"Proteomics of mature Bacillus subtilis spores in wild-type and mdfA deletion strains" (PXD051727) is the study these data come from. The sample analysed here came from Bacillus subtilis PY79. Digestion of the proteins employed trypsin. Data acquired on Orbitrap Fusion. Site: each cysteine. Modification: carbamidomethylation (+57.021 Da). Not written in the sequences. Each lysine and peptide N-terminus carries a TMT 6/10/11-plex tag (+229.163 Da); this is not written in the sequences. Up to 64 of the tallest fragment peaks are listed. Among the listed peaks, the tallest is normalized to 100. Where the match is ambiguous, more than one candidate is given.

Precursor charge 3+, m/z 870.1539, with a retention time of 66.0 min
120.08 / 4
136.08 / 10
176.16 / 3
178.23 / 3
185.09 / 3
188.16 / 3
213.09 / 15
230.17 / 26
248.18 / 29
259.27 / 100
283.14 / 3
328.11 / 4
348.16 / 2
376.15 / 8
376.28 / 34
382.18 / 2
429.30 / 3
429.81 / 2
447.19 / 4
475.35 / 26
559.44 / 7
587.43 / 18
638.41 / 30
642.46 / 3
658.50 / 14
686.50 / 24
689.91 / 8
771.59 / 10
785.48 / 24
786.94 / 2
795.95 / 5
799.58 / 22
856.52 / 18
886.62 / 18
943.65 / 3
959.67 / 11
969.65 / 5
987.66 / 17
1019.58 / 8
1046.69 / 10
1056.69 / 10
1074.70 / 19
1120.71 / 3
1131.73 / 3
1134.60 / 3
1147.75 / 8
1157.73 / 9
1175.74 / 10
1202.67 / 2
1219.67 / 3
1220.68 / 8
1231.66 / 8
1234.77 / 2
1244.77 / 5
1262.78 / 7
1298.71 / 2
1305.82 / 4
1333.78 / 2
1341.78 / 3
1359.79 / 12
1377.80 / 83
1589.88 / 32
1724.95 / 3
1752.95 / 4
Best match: KVISTSTSDPDYAFYVK
Confidence: high
Modifications: only the fixed ones; Bonds covered: 16 of 16; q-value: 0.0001; From protein: Anti-sigma-G factor Gin (csfB, P37534); Residues: 36-52; Measured neutral mass: 2607.440 Da
Fragment ions:
120.08 / 4 immonium F
136.08 / 10 immonium Y
176.16 / 3 unassigned
178.23 / 3 unassigned
185.09 / 3 internal-DP-CO
188.16 / 3 unassigned
213.09 / 15 internal-DP
230.17 / 26 whole tag
248.18 / 29 unassigned
259.27 / 100 unassigned
283.14 / 3 unassigned
328.11 / 4 internal-DPD
348.16 / 2 unassigned
376.15 / 8 internal-PDY
376.28 / 34 y1
382.18 / 2 internal-YAF
429.30 / 3 unassigned
429.81 / 2 unassigned
447.19 / 4 internal-PDYA
475.35 / 26 y2
559.44 / 7 a1
587.43 / 18 b1
638.41 / 30 y3
642.46 / 3 unassigned
658.50 / 14 a2
686.50 / 24 b2
689.91 / 8 unassigned
771.59 / 10 a3
785.48 / 24 y4
786.94 / 2 unassigned
795.95 / 5 unassigned
799.58 / 22 b3
856.52 / 18 y5
886.62 / 18 b4
943.65 / 3 unassigned
959.67 / 11 a5
969.65 / 5 b5-H2O
987.66 / 17 b5
1019.58 / 8 y6
1046.69 / 10 unassigned
1056.69 / 10 b6-H2O
1074.70 / 19 b6
1120.71 / 3 unassigned
1131.73 / 3 unassigned
1134.60 / 3 y7
1147.75 / 8 a7
1157.73 / 9 b7-H2O
1175.74 / 10 b7
1202.67 / 2 unassigned
1219.67 / 3 unassigned
1220.68 / 8 unassigned
1231.66 / 8 y8
1234.77 / 2 a8
1244.77 / 5 b8-H2O
1262.78 / 7 b8
1298.71 / 2 unassigned
1305.82 / 4 unassigned
1333.78 / 2 unassigned
1341.78 / 3 unassigned
1359.79 / 12 b9-H2O
1377.80 / 83 b9
1589.88 / 32 b11
1724.95 / 3 a12
1752.95 / 4 b12